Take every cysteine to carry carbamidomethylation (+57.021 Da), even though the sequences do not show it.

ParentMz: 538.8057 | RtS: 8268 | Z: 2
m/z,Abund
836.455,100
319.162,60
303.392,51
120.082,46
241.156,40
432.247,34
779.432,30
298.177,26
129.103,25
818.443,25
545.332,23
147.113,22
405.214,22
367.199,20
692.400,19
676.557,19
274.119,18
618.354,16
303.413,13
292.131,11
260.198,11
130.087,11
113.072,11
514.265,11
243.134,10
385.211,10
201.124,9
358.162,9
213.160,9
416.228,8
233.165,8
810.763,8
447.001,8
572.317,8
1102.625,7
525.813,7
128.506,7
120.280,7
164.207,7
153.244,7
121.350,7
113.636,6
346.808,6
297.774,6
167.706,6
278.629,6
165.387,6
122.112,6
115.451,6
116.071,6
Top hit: [+27.9949]-IVGSFLIGDK
Estimated confidence: good
Error: +5.1 ppm
Bonds covered: 7 of 9
Protein match: GM14349p (anon-WO0153538.36, Q9VAC1)
Protein positions: 305-314
Organism: Drosophila melanogaster
Order not shown by the fragments: I1-V2, G8-D9
Ion assignments: imm F 120.082; y1-H2O 129.103; y1-NH3 130.087; y1 147.113; a2 213.160; b2 241.156; GSF-H2O internal 274.119; GSF internal 292.131; b3 298.177; y3 319.162; b4-H2O 367.199; b4 385.211; GSFL internal 405.214; y4 432.247; b5-H2O 514.265; y5 545.332; y6 692.400; y7 779.432; y8-H2O 818.443; y8 836.455

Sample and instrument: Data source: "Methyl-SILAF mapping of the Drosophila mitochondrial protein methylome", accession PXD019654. Origin (species): Drosophila melanogaster. Digestion was done with trypsin. The fragments were produced by HCD.